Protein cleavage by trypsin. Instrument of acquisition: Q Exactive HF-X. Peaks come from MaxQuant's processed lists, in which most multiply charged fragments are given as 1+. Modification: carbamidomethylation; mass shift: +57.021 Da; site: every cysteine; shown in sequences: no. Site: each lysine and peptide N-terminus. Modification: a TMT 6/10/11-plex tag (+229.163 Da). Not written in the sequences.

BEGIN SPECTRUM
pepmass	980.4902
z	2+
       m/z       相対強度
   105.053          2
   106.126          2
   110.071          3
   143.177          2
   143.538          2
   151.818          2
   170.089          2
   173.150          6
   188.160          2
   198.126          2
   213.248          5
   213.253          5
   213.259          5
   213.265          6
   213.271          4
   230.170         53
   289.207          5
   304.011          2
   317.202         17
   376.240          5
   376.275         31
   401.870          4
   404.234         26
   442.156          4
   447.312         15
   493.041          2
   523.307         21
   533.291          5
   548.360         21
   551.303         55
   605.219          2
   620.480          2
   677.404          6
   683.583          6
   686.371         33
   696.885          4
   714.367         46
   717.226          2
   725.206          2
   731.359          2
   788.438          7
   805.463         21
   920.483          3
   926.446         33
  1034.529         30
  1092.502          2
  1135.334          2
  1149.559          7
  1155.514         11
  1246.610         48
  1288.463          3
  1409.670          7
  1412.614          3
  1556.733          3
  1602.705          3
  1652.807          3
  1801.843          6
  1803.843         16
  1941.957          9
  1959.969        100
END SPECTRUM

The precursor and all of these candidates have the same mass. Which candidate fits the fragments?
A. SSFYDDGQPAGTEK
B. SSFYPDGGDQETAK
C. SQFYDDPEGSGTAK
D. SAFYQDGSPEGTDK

The peptide is SSFYPDGGDQETAK (B). Matched b and y fragment ions: 8 for A, 18 for B, 5 for C and 2 for D.

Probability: 0.99
Peak assignments:
230.170 tag ion
289.207 a1
317.202 b1
376.240 a2
376.275 y1
404.234 b2
442.156 int. PDGGD
447.312 y2
523.307 a3
533.291 b3-H2O
548.360 y3
551.303 b3
677.404 y4
686.371 a4
714.367 b4
788.438 y5-NH3
805.463 y5
920.483 y6
926.446 b6
1034.529 y8
1149.559 y9
1155.514 b9
1246.610 y10
1409.670 y11
1412.614 b11
1556.733 y12
1959.969 p